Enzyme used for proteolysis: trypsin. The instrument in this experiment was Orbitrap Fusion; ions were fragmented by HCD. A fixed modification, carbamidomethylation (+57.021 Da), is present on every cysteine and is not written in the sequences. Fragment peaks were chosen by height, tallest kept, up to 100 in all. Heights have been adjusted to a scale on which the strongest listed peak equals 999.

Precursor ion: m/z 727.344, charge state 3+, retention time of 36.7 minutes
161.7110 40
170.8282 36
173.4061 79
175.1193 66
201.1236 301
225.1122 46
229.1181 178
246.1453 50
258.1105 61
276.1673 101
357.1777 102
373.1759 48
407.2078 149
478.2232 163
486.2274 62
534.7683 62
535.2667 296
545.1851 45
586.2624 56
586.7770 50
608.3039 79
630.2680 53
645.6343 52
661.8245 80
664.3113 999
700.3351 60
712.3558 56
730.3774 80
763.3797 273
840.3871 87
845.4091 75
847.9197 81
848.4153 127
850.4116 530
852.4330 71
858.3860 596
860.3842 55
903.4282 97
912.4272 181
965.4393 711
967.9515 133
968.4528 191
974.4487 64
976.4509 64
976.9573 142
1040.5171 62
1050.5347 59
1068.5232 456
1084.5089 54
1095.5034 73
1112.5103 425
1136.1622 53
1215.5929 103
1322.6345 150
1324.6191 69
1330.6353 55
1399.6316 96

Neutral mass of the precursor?
2179.010 Da, from (m/z − 1.00728) × 3.

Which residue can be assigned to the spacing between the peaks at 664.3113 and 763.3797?
gap=99.0684; residue=valine (V); residue mass=99.0684

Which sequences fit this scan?
DLQEDKEPLFDSVEQMTR 99%

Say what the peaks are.
175.12 y1, 201.12 a2, 229.12 b2, 258.11 internal QE, 276.17 y2, 357.18 b3, 373.18 internal EDK, 407.21 y3, 478.22 b8^2, 534.77 b9^2, 535.27 y4, 608.30 b10^2, 661.82 y11^2, 664.31 y5, 763.38 y6, 850.41 y7, 858.39 b7, 903.43 y15-H2O^2, 912.43 y15^2, 965.44 y8, 967.95 y16-NH3^2, 968.45 y16-NH3^2 13C, 976.45 y16^2, 976.96 y16^2 13C, 1068.52 b9, 1112.51 y9, 1215.59 b10, 1322.63 y11, 1399.63 b12-H2O